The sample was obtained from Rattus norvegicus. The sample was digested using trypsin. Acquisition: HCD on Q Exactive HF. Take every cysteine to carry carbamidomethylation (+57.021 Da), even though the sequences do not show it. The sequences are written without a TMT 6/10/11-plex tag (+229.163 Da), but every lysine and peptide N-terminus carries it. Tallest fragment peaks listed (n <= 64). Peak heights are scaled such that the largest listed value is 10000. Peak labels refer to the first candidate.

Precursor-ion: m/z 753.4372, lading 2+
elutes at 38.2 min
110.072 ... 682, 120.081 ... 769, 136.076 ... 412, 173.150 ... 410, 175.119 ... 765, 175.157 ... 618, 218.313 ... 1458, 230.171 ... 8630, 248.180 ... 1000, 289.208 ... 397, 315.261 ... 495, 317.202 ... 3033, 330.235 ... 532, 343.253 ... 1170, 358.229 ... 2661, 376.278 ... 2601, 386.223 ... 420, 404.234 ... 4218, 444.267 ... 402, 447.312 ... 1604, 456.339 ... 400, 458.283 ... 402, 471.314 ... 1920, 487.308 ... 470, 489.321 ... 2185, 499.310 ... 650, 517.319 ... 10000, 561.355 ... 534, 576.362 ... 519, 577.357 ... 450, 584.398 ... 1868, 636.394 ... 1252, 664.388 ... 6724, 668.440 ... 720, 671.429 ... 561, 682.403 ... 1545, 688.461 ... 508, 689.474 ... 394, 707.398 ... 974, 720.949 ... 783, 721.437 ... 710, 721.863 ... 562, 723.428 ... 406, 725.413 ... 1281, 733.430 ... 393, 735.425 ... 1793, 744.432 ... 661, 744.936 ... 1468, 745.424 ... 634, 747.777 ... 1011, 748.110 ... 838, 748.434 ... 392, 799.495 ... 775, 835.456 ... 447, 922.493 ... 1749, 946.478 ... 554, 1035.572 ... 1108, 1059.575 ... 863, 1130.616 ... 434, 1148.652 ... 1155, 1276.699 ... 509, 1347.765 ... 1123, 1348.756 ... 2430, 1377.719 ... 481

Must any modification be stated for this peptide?
None.

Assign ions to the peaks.
230.171 → tag ion
330.235 → a1
358.229 → b1
376.278 → y1
447.312 → y2
471.314 → b2
576.362 → y3
584.398 → b3
671.429 → b4
707.398 → y4
744.432 → prec-18^2
744.936 → prec-17^2
799.495 → b5
835.456 → y5
922.493 → y6
1035.572 → y7
1059.575 → b7
1130.616 → b8
1148.652 → y8

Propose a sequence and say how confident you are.
1) QLLSQMEAK (probable, 90%)